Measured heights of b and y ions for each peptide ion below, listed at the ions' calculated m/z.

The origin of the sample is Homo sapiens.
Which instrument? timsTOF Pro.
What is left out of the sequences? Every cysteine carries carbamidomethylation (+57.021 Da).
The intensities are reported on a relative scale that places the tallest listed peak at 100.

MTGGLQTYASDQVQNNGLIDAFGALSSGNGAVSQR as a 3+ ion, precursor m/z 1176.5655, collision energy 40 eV
> 390.210,86 <y3+>
> 489.278,59 <y4+>
> 560.315,5 <y5+>
> 588.281,98 <b6+>
> 602.307,72 <y13++>
> 617.337,54 <y6+>
> 689.329,26 <b7+>
> 731.379,49 <y7+>
> 788.401,38 <y8+>
> 825.416,49 <y17++>
> 852.392,42 <b8+>
> 875.433,63 <y9+>
> 923.429,40 <b9+>
> 962.465,100 <y10+>
> 1010.461,28 <b10+>
> 1075.549,27 <y11+>
> 1088.541,55 <y22++>
> 1146.586,40 <y12+>
> 1203.608,40 <y13+>
> 1253.547,35 <b12+>
> 1350.676,14 <y14+>
> 1421.713,27 <y15+>
> 1480.674,21 <b14+>

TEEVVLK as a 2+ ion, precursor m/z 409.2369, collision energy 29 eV
> 231.098,40 <b2+>
> 260.197,71 <y2+>
> 359.265,24 <y3+>
> 458.334,47 <y4+>
> 459.209,39 <b4+>
> 558.277,21 <b5+>
> 587.376,100 <y5+>
> 716.419,24 <y6+>

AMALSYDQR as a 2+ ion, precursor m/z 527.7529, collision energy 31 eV
> 303.178,45 <y2+>
> 418.204,90 <y3+>
> 581.268,31 <y4+>
> 668.300,64 <y5+>
> 781.384,100 <y6+>
> 852.421,69 <y7+>

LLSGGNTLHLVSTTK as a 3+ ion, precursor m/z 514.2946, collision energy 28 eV
> 248.160,38 <y2+>
> 349.208,53 <y3+>
> 436.240,100 <y4+>
> 500.295,28 <y9++>
> 535.309,10 <y5+>
> 614.338,70 <y12++>
> 648.393,51 <y6+>
> 657.854,62 <y13++>
> 697.886,52 <b14++>
> 714.396,63 <y14++>
> 785.452,34 <y7+>
> 893.484,50 <b9+>
> 898.536,53 <y8+>
> 999.583,70 <y9+>
> 1113.626,21 <y10+>

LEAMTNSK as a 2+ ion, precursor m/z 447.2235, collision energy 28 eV
> 348.188,72 <y3+>
> 449.235,71 <y4+>
> 580.276,94 <y5+>
> 651.313,71 <y6+>
> 780.356,100 <y7+>

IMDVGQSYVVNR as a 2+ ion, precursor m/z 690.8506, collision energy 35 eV
> 360.159,70 <b3+>
> 459.227,39 <b4+>
> 516.249,50 <b5+>
> 865.453,100 <y7+>
> 922.474,63 <y8+>
> 1021.543,17 <y9+>

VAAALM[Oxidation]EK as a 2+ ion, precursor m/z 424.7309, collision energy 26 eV
> 242.150,23 <b3+>
> 423.191,21 <y3+>
> 536.275,29 <y4+>
> 678.349,93 <y6+>
> 749.386,100 <y7+>

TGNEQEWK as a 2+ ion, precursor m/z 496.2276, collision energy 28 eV
> 273.119,69 <b3+>
> 333.192,84 <y2+>
> 462.235,100 <y3+>
> 590.293,81 <y4+>
> 659.263,28 <b6+>
> 719.336,51 <y5+>
> 833.379,75 <y6+>
> 845.342,45 <b7+>
> 890.400,55 <y7+>

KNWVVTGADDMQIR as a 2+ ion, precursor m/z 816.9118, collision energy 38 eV
> 429.224,28 <b3+>
> 528.293,53 <b4+>
> 627.361,48 <b5+>
> 728.409,13 <b6+>
> 777.356,32 <y6+>
> 905.415,100 <y8+>
> 1006.462,9 <y9+>
> 1105.531,12 <y10+>
> 1204.599,30 <y11+>
> 1390.678,20 <y12+>

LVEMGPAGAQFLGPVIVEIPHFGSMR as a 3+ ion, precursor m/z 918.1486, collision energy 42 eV
> 342.202,77 <b3+>
> 393.191,35 <y3+>
> 450.213,38 <y4+>
> 530.264,61 <b5+>
> 537.263,51 <y9++>
> 741.400,94 <y13++>
> 769.911,50 <y14++>
> 826.413,26 <b9+>
> 826.453,38 <y15++>
> 831.393,16 <y7+>
> 899.987,49 <y16++>
> 944.477,62 <y8+>
> 964.017,14 <y17++>
> 1073.520,49 <y9+>
> 1140.602,54 <y22++>
> 1172.588,35 <y10+>
> 1270.643,46 <y24++>
> 1271.645,100 <b13+>
> 1285.672,30 <y11+>
> 1481.793,25 <y13+>
> 1538.815,54 <y14+>

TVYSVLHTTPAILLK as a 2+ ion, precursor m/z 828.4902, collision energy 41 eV
> 364.187,47 <b3+>
> 654.455,12 <y6+>
> 663.371,61 <b6+>
> 755.503,100 <y7+>
> 856.550,67 <y8+>
> 993.609,36 <y9+>
> 1002.525,56 <b9+>
> 1106.693,57 <y10+>
> 1170.615,44 <b11+>
> 1283.699,56 <b12+>
> 1396.783,75 <b13+>

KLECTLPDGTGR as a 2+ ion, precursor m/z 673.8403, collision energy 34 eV
> 242.186,59 <b2+>
> 371.229,31 <b3+>
> 390.210,46 <y4+>
> 505.237,37 <y5+>
> 602.289,100 <y6+>
> 715.373,45 <y7+>
> 745.391,39 <b6+>
> 816.421,39 <y8+>
> 957.471,40 <b8+>
> 976.452,28 <y9+>
> 1105.494,95 <y10+>
> 1218.578,16 <y11+>

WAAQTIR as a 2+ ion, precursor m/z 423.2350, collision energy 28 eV
> 258.124,26 <b2+>
> 288.203,17 <y2+>
> 329.161,40 <b3+>
> 389.251,41 <y3+>
> 517.309,40 <y4+>
> 588.346,100 <y5+>
> 659.383,77 <y6+>

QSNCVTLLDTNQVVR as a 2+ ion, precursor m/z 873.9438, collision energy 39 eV
> 373.256,76 <y3+>
> 490.171,78 <b4+>
> 716.405,73 <y6+>
> 831.432,54 <y7+>
> 944.516,100 <y8+>
> 1057.600,76 <y9+>
> 1158.648,50 <y10+>